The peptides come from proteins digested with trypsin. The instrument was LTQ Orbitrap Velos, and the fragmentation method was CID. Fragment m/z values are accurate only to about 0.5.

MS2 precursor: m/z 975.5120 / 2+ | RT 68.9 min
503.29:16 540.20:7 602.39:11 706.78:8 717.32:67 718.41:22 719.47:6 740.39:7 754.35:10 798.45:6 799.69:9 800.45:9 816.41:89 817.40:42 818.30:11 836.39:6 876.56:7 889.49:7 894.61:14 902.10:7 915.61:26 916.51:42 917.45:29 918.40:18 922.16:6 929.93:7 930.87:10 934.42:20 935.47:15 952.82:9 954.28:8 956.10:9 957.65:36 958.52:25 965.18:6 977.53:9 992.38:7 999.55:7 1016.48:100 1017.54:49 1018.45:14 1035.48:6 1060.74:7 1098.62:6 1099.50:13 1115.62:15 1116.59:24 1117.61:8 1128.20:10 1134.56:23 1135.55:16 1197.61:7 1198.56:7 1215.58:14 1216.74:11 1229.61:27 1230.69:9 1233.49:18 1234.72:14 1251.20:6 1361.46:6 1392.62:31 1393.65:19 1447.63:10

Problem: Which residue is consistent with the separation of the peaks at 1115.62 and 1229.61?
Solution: The peaks are 113.99 apart, matching asparagine (N) with residue mass 114.04.

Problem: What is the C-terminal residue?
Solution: R, arginine.

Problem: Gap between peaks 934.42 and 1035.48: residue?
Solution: Gap of 101.06 observed, consistent with residue mass 101.05 for threonine (T).

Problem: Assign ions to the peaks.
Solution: 503.29 -> y4 | 602.39 -> y5 | 717.32 -> y6 | 816.41 -> y7 | 915.61 -> y8 | 1016.48 -> y9 | 1115.62 -> y10 | 1229.61 -> y11 | 1392.62 -> y12 | 934.42 -> b8 | 1035.48 -> b9 | 1134.56 -> b10 | 1233.49 -> b11 | 1447.63 -> b13 | 798.45 -> y7-H2O | 999.55 -> y9-NH3 | 1098.62 -> y10-NH3 | 902.10 -> y16-H2O++ | 540.20 -> b5-H2O | 1116.59 -> b10-H2O | 1215.58 -> b11-H2O | 718.41 -> y6 13C | 817.40 -> y7 13C | 935.47 -> b8 13C | 1017.54 -> y9 13C | 1117.61 -> b10-H2O 13C | 1135.55 -> b10 13C | 1216.74 -> b11-H2O 13C | 1230.69 -> y11 13C | 1393.65 -> y12 13C

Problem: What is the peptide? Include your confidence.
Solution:
- EVESLYNVTVVDVNTIR, very strong, 99%

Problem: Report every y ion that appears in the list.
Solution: y4, y5, y6, y7, y8, y9, y10, y11 and y12.

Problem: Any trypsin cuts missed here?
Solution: No missed sites.